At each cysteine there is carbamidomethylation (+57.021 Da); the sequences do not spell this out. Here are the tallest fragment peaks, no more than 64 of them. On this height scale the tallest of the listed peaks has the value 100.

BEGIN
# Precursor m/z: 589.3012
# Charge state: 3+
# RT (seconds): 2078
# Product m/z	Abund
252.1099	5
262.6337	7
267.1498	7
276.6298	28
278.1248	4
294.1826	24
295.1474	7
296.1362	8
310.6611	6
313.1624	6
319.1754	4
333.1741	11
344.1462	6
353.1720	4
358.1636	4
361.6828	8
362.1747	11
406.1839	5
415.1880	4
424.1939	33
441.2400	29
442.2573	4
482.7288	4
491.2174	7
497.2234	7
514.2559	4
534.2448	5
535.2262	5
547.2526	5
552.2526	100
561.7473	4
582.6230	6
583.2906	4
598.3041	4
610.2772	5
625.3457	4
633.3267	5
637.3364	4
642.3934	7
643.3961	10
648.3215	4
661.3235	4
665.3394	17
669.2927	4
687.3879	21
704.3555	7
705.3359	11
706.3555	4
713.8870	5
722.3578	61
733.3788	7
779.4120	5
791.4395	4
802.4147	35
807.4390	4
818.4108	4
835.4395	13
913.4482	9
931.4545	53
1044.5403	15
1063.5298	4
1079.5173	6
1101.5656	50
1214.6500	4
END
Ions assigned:
294.1826,y_2
687.3879,y_5
802.4147,y_6
931.4545,y_7
1044.5403,y_8
1101.5656,y_9
1214.6500,y_10
296.1362,b_3
424.1939,b_4
552.2526,b_5
276.6298,b_5^2
665.3394,b_6
333.1741,b_6^2
722.3578,b_7
361.6828,b_7^2
835.4395,b_8
1079.5173,b_10
913.4482,y_7-18
514.2559,y_8-17^2
278.1248,b_3-18
406.1839,b_4-18
534.2448,b_5-18
535.2262,b_5-17
704.3555,b_7-18
705.3359,b_7-17
353.1720,b_7-17^2
818.4108,b_8-17
344.1462,internal-EDV
358.1636,internal-LED
362.1747,internal-DVF
491.2174,internal-EDVF
Interpretation: HGTQQLGLEDVFFFK
Probability correct: 99%
Formula: C83H120N20O23
Cleavages seen: 9 of 14
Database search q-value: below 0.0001
From protein: Alanine--tRNA ligase (alaS, Q1D084)
Location: 327-341
Residues whose order the peaks leave open: H1-T3, V11-F13, F14-K15

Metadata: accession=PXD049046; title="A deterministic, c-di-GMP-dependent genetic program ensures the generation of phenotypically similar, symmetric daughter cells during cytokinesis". Origin (species): Myxococcus xanthus. The sample: material: cells; treatment: biotin 100 µM and cephalexin 35 µg/ml; time: 4 h; medium: 1% CTT liquid medium; extract: streptavidin enrichment of biotinylated proteins, on-bead tryptic digest. Peptides were generated by digestion with trypsin. These are HCD spectra acquired on Orbitrap Exploris 480.